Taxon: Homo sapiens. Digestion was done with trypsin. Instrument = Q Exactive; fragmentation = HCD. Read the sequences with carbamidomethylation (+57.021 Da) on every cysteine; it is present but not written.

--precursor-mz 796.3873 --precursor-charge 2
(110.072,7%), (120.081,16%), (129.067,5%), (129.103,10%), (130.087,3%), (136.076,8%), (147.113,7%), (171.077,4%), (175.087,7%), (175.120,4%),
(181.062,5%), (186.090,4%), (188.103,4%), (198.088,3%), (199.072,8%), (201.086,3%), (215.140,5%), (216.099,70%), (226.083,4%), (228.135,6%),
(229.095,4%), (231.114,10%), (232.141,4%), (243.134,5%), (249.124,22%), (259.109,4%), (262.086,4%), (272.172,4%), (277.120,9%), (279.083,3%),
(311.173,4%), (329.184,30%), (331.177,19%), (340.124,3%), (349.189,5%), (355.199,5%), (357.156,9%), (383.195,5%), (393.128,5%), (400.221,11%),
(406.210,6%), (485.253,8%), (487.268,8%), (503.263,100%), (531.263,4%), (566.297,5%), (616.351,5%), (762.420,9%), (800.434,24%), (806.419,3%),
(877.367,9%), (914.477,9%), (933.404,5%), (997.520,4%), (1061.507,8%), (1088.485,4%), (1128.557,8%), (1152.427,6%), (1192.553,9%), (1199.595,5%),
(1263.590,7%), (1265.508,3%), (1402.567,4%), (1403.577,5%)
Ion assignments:
503.26: y4
216.10: b2
329.18: b3
800.43: y7
331.18: y2-H2O
400.22: b4
129.10: y1-H2O
357.16: PGW(ox) internal
914.48: y8
1192.55: y10
485.25: y4-H2O
199.07: b2-NH3
1061.51: y9
1128.56: y10-CH4SO
1263.59: y11
147.11: y1
406.21: y3
228.14: NL internal
616.35: y5
1199.60: y11-CH4SO
355.20: SLPG internal
383.20: b4-NH3
349.19: y2
393.13: MM(ox)N internal
262.09: M(ox)N internal
531.26: b5
997.52: y9-CH4SO
311.17: b3-H2O
188.10: a2
279.08: MM(ox) internal
198.09: b2-H2O
130.09: y1-NH3
Peptide call: TNLAMM(ox)NPSLPGW(ox)K
Assignment confidence: strong
Modifications: oxidation on M6 and oxidation on W13 | Formula: C69H110N18O21S2 | Intensity explained: 67% | Bonds covered: 11 of 13 | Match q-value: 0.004 | Organism: Homo sapiens | Measured neutral mass: 1590.760 Da | Order taken from the database: T1-N2, P8-S9